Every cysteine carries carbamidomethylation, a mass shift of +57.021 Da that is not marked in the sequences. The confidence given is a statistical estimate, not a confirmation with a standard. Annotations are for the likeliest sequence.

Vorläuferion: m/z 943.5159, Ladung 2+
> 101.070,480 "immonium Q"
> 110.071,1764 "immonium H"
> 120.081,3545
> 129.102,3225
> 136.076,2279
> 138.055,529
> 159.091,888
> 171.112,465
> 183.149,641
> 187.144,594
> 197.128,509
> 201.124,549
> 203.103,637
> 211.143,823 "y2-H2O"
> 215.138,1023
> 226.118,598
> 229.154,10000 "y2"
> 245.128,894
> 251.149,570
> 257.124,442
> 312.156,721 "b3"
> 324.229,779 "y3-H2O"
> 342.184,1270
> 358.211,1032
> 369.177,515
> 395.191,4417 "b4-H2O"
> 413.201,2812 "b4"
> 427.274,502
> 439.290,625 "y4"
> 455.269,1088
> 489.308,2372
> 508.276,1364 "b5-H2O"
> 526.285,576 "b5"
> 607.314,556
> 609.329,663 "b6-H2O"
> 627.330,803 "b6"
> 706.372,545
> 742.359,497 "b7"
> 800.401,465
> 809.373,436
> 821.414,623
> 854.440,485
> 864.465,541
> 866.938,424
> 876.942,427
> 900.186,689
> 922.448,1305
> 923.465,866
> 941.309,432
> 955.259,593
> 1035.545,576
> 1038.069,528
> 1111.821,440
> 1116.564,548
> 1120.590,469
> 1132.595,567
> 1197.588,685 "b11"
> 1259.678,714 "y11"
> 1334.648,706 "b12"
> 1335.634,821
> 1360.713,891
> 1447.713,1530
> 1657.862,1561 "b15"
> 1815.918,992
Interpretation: [-17.0265]-QSLTLTDVENLHLPLPL (prob. 0.99)
Modifications: cyclisation to pyroglutamate on the N-terminus; Molecular formula: C86H140N20O27; Calculated monoisotopic mass: 1885.0197 Da; Bond coverage: 9 of 16; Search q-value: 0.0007; Species: Bos taurus; Neutral mass: 1885.017 Da; Order not shown by the fragments: Q1-L3, V8-L11, P14-L15, P16-L17

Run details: Sample species: Mus musculus. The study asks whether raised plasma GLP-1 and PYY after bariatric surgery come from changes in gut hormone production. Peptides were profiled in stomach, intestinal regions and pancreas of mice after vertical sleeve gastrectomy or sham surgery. Recorded for this sample: extract: 80% acetonitrile supernatant, HLB solid phase extraction, reduced and alkylated peptides. The analysis was done without digesting the sample with a protease. The peptides were measured on Q Exactive.